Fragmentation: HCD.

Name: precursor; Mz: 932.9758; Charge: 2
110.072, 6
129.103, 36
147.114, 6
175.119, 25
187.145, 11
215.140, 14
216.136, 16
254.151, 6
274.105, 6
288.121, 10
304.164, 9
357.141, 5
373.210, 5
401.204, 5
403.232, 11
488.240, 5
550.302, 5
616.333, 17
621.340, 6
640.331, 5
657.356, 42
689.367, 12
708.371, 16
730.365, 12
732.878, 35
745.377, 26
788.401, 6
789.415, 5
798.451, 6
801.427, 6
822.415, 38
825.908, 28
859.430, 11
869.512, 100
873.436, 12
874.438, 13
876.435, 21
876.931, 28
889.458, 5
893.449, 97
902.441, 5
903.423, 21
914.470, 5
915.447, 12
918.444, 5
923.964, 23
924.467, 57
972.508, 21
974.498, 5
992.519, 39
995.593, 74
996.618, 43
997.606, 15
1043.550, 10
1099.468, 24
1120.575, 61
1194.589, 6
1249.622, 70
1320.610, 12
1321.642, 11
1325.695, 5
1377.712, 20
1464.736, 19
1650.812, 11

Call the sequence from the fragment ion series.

Precursor record: m/z 932.9758 | charge 2+ | neutral mass 1863.937 Da.

y series | from C-terminus | start H2O + H+ (19.018):
y1 175.119: +156.101 = R
y2 304.164: +129.045 = E
y3 403.232: +99.068 = V
y4 550.302: +147.070 = F
y5 621.340: +71.038 = A
y6 708.371: +87.031 = S
y7 822.415: +114.044 = N
y8 893.449: +71.034 = A
y9 992.519: +99.070 = V
y10 1120.575: +128.056 = Q
y11 1249.622: +129.047 = E
y12 1377.712: +128.090 = K
y13 1464.736: +87.024 = S
y? 1650.812: +186.076 = perhaps W, or A + D, or E + G (order unknown)
MH+ minus the last y ion: 214.13 = perhaps L/I + T (order unknown)

b ladder, read from the N-terminal end, beginning with a proton (1.007):
b2 215.140: +214.133 = perhaps L/I + T (order unknown)
b? 401.204: +186.064 = perhaps W, or A + D, or E + G (order unknown)
b? 488.240: +87.036 = S
b? 616.333: +128.093 = K
b? 745.377: +129.044 = E
b? 873.436: +128.059 = Q
b? 972.508: +99.072 = V
b? 1043.550: +71.042 = A

These steps get as far as [214.133 Da][186.064 Da]SKEQVANSAFVER, leaving the gaps open.

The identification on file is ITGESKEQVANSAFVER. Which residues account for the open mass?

- IT: calculated 214.132, observed 214.133
- GE: calculated 186.064, observed 186.064
Peptide mass: 1863.933 Da (calculated).

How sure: very strong
Identified fragments: y1 = 175.119 | a2 = 187.145 | b2 = 215.140 | int. SK = 216.136 | b3-H2O = 254.151 | int. GES = 274.105 | int. TGE = 288.121 | y2 = 304.164 | a4 = 373.210 | b4 = 401.204 | y3 = 403.232 | b5 = 488.240 | y4 = 550.302 | b6 = 616.333 | y5 = 621.340 | y12++ = 689.367 | y6 = 708.371 | y13++ = 732.878 | b7 = 745.377 | y14-H2O++ = 788.401 | y7 = 822.415 | y15++ = 825.908 | b8 = 873.436 | b8 isotope = 874.438 | y16++ = 876.435 | y16++ isotope = 876.931 | y8 = 893.449 | p-H2O++ = 923.964 | p-NH3++ = 924.467 | b9 = 972.508 | y9-H2O = 974.498 | y9 = 992.519 | b10 = 1043.550 | y10 = 1120.575 | y11 = 1249.622 | y12 = 1377.712 | y13 = 1464.736 | y15 = 1650.812